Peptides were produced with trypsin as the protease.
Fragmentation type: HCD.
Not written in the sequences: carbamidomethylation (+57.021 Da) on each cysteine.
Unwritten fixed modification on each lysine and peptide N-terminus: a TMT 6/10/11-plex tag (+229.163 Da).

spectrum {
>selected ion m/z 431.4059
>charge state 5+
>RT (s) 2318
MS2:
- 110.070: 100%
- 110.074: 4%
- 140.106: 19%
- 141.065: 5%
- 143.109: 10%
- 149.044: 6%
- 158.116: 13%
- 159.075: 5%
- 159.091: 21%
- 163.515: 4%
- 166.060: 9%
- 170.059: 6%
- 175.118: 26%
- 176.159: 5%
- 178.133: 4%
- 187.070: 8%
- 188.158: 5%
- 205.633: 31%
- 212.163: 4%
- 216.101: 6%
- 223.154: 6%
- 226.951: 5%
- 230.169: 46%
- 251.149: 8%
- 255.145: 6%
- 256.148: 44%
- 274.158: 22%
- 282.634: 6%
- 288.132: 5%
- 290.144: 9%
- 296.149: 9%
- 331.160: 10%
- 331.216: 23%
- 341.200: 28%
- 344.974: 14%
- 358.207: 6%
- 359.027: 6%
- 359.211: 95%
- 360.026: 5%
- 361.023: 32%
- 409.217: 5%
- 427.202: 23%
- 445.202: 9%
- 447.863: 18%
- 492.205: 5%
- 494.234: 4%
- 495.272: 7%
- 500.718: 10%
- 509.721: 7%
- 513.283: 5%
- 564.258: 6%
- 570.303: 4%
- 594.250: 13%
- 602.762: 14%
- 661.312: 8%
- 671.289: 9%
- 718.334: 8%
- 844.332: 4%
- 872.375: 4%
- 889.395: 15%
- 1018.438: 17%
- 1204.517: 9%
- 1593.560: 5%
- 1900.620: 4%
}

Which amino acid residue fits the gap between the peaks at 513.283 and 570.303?
Taking the difference yields 57.020, in agreement with glycine (G), residue mass 57.021.

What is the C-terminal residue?
It is arginine (R).

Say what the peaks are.
175.118 = y1 +R; 290.144 = y2 +D; 427.202 = y3 +H; 564.258 = y4 +H; 282.634 = y4²⁺; 661.312 = y5 +P; 331.160 = y5²⁺; 718.334 = y6 +G; 889.395 = y8 +GN; 445.202 = y8²⁺; 1018.438 = y9 +E; 509.721 = y9²⁺; 1204.517 = y10 +W; 602.762 = y10²⁺; 671.289 = y11²⁺ +H; 447.863 = y11³⁺; 359.211 = b1 +E; 513.283 = b3 +PG; 570.303 = b4 +G; 872.375 = y8-NH3; 500.718 = y9-H2O²⁺; 594.250 = y10-NH3²⁺; 495.272 = b3-H2O; 331.216 = a1; 159.075 = internal GE-CO; 187.070 = internal GE; 223.154 = internal LH-CO; 251.149 = internal LH; 110.070 = imm(H); 159.091 = imm(W); 230.169 = tag ion

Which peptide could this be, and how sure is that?
EPGGELHWEGNGPHHDR
Confidence: 99%

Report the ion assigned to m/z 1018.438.
m/z 1018.438 is labelled y9, which refers to the last 9 residues (EGNGPHHDR), charge 1+.

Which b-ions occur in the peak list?
b1, b3 and b4.

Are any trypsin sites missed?
Zero missed sites.

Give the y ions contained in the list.
y1, y2, y3, y4, y5, y6, y8, y9, y10 and y11.